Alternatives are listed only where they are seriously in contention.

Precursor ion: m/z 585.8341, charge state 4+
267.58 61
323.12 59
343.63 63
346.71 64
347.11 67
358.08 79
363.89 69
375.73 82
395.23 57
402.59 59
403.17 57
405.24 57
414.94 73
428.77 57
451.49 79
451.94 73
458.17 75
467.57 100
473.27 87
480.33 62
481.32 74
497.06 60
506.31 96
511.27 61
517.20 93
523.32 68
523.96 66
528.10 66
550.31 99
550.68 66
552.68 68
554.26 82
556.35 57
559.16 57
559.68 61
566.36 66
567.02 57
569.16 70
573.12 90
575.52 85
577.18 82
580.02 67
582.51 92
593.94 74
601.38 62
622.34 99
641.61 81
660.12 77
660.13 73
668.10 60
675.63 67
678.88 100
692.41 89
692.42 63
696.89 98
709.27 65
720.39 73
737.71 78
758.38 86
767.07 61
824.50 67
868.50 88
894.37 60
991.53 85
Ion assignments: y5 (758.38) | y12^3 (550.31) | b4 (480.33) | b6 (692.41) | b6^2 (346.71) | b7^2 (395.23) | b11^2 (678.88)
Proposed peptide: RLPLPDPLKYYLLYYREK [90%]
Molecular formula: C114H174N26O27 | Matched intensity: 12% | Backbone bonds with an ion: 5 of 17 | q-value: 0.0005 | Observed mass: 2339.307 Da | Order not fixed by the main ion series: R1-L4, P5-D6, L8-Y11, Y14-K18

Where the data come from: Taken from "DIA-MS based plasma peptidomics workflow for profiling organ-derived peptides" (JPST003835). Sample species: Mus musculus. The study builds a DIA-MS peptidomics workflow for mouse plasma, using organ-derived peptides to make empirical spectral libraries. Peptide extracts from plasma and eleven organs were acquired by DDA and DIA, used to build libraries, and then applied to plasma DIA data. Recorded for this sample: material: liver; extract: endogenous peptide extract. Digestion: none; peptides measured without protease treatment. MS used: timsTOF HT.